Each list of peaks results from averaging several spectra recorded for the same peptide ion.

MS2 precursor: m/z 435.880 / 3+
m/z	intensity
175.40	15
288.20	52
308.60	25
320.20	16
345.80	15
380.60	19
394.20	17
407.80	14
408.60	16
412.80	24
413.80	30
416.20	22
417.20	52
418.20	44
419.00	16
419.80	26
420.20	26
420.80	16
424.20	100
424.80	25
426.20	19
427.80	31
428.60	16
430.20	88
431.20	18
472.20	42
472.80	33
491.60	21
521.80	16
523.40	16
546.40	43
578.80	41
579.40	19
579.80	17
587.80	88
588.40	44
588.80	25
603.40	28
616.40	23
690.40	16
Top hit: MFHLSSGEEIR
Conf.: 99%
PTMs: none
Elemental formula: C56H88N16O18S
Explained intensity: 37%
Cleavages seen: 7 of 10
Fragment ions: y2 288.20 | b5 2+ 308.60 | y6 2+ 345.80 | b3 416.20 | y3 417.20 | precursor-H2O 3+ 430.20 | y4 546.40 | y10 2+ 587.80 | y5 603.40 | b5 616.40 | y6 690.40

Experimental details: Species: Danio rerio. How were the ions fragmented? By CID. Low-resolution MS/MS; allow 0.5 m/z on fragment masses.